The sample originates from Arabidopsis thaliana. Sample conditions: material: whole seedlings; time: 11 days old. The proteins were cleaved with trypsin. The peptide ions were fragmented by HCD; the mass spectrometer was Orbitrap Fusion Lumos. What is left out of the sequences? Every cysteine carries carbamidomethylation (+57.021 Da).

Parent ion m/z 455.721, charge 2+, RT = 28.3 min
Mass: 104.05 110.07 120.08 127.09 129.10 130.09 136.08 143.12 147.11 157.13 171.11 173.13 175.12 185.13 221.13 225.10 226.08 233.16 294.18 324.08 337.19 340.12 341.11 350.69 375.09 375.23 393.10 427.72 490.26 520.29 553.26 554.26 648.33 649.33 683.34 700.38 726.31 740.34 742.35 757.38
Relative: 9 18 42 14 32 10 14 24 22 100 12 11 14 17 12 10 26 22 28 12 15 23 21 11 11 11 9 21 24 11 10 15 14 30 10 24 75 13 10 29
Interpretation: AIGDMEFK
ID confidence: near certain
Next best: -
Modifications: none
Elemental formula: C40H63N9O13S
Share of listed intensity explained: 42%
Bond coverage: 4 of 7
Observed mass: 909.427 Da
Residues whose order the peaks leave open: A1-I2, G3-D4, M5-E6
Labelled peaks: y(1) 147.11; y(2) 294.18; y(4) 554.26; y(6) 726.31; b(2) 185.13; y(1)-H2O 129.10; y(1)-NH3 130.09; a(2) 157.13; immonium M 104.05; immonium F 120.08